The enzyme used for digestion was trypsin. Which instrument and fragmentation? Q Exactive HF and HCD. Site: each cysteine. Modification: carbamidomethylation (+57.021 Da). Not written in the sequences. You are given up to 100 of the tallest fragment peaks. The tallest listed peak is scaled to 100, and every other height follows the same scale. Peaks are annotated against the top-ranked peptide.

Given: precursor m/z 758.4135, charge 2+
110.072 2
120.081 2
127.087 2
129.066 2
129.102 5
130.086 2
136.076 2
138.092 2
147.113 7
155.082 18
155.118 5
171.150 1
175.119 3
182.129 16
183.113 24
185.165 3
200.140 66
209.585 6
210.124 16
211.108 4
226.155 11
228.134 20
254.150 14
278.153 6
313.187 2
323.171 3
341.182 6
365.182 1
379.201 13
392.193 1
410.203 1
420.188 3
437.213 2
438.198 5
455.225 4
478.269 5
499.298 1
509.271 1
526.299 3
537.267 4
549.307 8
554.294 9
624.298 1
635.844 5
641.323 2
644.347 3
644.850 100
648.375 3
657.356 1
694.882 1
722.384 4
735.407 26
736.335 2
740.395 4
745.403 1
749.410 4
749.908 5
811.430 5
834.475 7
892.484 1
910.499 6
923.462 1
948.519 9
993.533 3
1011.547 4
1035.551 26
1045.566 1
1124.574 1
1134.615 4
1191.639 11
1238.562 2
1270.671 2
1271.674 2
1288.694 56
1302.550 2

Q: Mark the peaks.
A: 147.11 -> y1 | 278.15 -> y2 | 379.20 -> y3 | 478.27 -> y4 | 549.31 -> y5 | 648.38 -> y6 | 735.41 -> y7 | 834.48 -> y8 | 948.52 -> y9 | 1035.55 -> y10 | 1134.62 -> y11 | 1191.64 -> y12 | 1288.69 -> y13 | 644.85 -> y13^2 | 228.13 -> b2 | 129.10 -> y1-H2O | 130.09 -> y1-NH3 | 509.27 -> y10-H2O^2 | 1271.67 -> y13-NH3 | 635.84 -> y13-H2O^2 | 210.12 -> b2-H2O | 211.11 -> b2-NH3 | 365.18 -> b4-NH3 | 200.14 -> a2 | 749.41 -> precursor-H2O^2 | 749.91 -> precursor-NH3^2 | 127.09 -> PG-CO internal | 155.08 -> PG internal | 254.15 -> VPG internal | 341.18 -> PGVS internal | 455.23 -> PGVSN internal | 554.29 -> PGVSNV internal

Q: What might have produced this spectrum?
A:
  QVPGVSNVSVAVTMK | confident, 99%

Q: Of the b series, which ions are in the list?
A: b2.

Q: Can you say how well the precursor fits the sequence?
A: theoretical_mz=758.4136; error=-0.1 ppm.

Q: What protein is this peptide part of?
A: Iron-sulfur cluster carrier protein (mrp, Q0K7K2), residues 67 to 81 (shared; other genes: 1).

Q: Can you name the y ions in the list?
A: y1, y2, y3, y4, y5, y6, y7, y8, y9, y10, y11, y12 and y13.